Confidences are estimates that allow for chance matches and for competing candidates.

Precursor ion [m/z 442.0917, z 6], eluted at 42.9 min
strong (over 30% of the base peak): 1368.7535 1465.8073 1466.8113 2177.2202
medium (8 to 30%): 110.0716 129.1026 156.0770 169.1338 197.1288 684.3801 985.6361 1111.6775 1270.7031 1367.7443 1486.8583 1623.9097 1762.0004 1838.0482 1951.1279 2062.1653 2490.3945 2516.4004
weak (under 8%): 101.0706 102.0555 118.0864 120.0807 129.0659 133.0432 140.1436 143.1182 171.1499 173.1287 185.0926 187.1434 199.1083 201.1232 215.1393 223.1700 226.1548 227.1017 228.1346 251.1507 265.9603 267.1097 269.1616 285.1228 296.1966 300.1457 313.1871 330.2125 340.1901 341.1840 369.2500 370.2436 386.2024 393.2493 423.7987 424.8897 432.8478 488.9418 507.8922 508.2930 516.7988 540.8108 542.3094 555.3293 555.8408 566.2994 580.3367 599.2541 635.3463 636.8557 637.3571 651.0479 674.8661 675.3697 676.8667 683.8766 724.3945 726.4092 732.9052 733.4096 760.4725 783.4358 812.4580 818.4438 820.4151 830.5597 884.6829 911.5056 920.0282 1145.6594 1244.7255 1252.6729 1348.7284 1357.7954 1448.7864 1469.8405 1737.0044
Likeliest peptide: IKQTPELTLHEIVC(cam)PKKLHILH
P(correct): 99%
Runners-up: none found
Modifications: carbamidomethylation on C14 | Molecular formula: C121H203N33O31S | Calculated monoisotopic mass: 2646.5043 Da | Matched intensity: 32% | Bonds covered: 14 of 21 | From protein: ADAM DEC1 (ADAMDEC1, O15204) | Protein positions: 33-54 | Taxon: Homo sapiens | Precursor neutral mass: 2646.507 Da | Stretches of unproven order: I1-Q3, P5-E6, P15-K16, K17-I20
Annotated peaks:
| m/z | ion |
|---|---|
| 101.0706 | imm. Q |
| 102.0555 | imm. E |
| 110.0716 | imm. H |
| 133.0432 | imm. C(cam) |
| 156.0770 | y1 |
| 251.1507 | y2-18 |
| 269.1616 | y2 |
| 340.1901 | b6-18^2+ |
| 370.2436 | b3 |
| 636.8557 | b11-18^2+ |
| 651.0479 | y16^3+ |
| 726.4092 | y18^3+ |
| 760.4725 | y6 |
| 812.4580 | y13^2+ |
| 911.5056 | b8 |
| 985.6361 | y8 |
| 1145.6594 | y9 |
| 1244.7255 | y10 |
| 1357.7954 | y11 |
| 1469.8405 | y12-17 |
| 1486.8583 | y12 |
| 1623.9097 | y13 |
| 1737.0044 | y14 |
| 1838.0482 | y15 |
| 1951.1279 | y16 |
| 2062.1653 | y17-18 |
| 2177.2202 | y18 |
| 2516.4004 | y21-18 |

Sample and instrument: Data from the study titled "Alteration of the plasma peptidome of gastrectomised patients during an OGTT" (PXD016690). Sample source (organism): Homo sapiens. The spectra come from peptides that were not subjected to protease digestion. For these measurements the instrument was Q Exactive.